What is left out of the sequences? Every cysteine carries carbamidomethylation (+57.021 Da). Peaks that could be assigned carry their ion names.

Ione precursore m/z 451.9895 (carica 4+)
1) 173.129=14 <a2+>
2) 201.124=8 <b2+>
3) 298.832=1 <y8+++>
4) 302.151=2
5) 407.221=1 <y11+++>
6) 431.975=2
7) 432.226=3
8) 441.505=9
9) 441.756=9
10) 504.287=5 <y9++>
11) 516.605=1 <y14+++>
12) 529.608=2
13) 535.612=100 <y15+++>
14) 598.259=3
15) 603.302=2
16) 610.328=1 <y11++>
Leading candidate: SLGGRDPDLPTGHEVVR
Estimated confidence: likely, 65%
Other contenders: another sequence or form [long shot, 35%]

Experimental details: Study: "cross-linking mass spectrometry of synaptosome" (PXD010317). Source species: Mus musculus. Recorded for this sample: run type: fraction series; strain: C57BL/6; material: cerebellum; extract: synaptosome fraction; treatment: DSSO cross-linking; fraction: SCX fraction 19. The protein sample was treated with trypsin for digestion. Instrument: LTQ Orbitrap Elite, CID.